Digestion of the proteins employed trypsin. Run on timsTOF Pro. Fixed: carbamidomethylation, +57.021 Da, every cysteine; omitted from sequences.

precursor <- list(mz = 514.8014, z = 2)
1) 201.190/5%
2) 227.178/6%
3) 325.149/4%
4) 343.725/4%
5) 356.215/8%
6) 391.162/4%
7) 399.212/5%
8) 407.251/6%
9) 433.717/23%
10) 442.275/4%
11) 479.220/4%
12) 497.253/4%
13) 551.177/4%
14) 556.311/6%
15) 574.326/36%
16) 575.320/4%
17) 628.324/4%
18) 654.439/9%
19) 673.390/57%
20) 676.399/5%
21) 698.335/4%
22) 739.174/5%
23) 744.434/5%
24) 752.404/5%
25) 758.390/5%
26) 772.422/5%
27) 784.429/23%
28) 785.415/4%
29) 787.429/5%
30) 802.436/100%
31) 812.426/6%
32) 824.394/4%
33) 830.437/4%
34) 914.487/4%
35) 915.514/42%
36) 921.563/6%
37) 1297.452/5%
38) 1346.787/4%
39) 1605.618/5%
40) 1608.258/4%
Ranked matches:
  LIEVNTALR (0.99)
Bonds covered: 4 of 8; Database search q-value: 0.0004
Annotated peaks: 227.178 b2+, 356.215 b3+, 442.275 y4-H2O+, 556.311 y5-H2O+, 574.326 y5+, 673.390 y6+, 784.429 y7-H2O+, 785.415 y7-NH3+, 802.436 y7+, 915.514 y8+